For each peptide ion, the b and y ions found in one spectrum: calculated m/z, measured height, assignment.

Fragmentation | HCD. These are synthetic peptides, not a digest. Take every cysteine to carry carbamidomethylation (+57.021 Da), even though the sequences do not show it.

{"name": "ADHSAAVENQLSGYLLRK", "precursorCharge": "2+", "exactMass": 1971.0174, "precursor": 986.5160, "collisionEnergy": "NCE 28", "mz_values": [303.214, 324.130, 411.162, 416.298, 482.199, 529.382, 553.237, 652.305, 692.445, 749.467, 781.348, 824.954, 836.499, 893.484, 895.390, 913.463, 949.583, 950.997, 1023.449, 1077.641, 1136.533, 1191.684, 1223.565, 1320.727, 1419.795, 1443.650, 1490.833, 1561.870, 1648.902], "intensity_values": [12, 32, 31, 13, 31, 15, 56, 49, 3, 16, 22, 17, 29, 100, 9, 18, 17, 7, 14, 10, 13, 28, 3, 45, 29, 3, 21, 12, 9], "label": ["y2", "b3", "b4", "y3", "b5", "y4", "b6", "b7", "y5", "y6", "b8", "y15++", "y7", "y16++", "b9", "b17++", "y8", "y17++", "b10", "y9", "b11", "y10", "b12", "y11", "y12", "b14", "y13", "y14", "y15"]}

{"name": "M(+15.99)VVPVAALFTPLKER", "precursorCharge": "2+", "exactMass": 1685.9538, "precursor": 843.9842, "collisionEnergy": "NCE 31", "mz_values": [175.119, 247.111, 346.180, 542.301, 573.338, 613.338, 642.393, 671.398, 720.932, 743.441, 890.509, 944.527, 1003.594, 1074.631, 1145.668, 1244.736, 1341.789, 1440.857], "intensity_values": [7, 39, 72, 2, 3, 2, 8, 53, 15, 7, 15, 7, 10, 13, 18, 2, 100, 5], "label": ["y1", "b2", "b3", "b5", "y10++", "b6", "y5", "y12++", "y13++", "y6", "y7", "b9", "y8", "y9", "y10", "y11", "y12", "y13"]}

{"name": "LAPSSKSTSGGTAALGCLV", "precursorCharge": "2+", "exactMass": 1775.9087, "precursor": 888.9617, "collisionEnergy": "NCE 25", "mz_values": [118.086, 185.128, 231.170, 282.181, 369.213, 391.201, 448.222, 456.245, 537.775, 561.307, 573.293, 584.340, 608.812, 632.344, 665.354, 671.372, 693.865, 703.381, 772.420, 773.880, 796.901, 804.428, 830.422, 832.420, 859.452, 861.450, 916.473, 918.471, 973.495, 1005.503, 1074.543, 1106.551, 1145.580, 1193.583, 1216.617, 1321.678, 1329.701, 1386.722, 1408.710, 1495.742, 1546.753, 1592.795], "intensity_values": [1, 7, 12, 1, 2, 9, 8, 1, 1, 12, 9, 2, 16, 7, 9, 2, 5, 4, 7, 11, 100, 1, 7, 4, 3, 3, 1, 2, 1, 2, 3, 1, 16, 1, 13, 1, 12, 5, 1, 1, 1, 3], "label": ["y1", "b2", "y2", "b3", "b4", "y3", "y4", "b5", "b12++", "y5", "b13++", "b6", "b14++", "y6", "b15++", "b7", "b16++", "y7", "b8", "b17++", "y17++", "y8", "b18++", "y18++", "b9", "y9", "b10", "y10", "b11", "y11", "b12", "y12", "b13", "y13", "b14", "y14", "b15", "b16", "y15", "y16", "b17", "y17"]}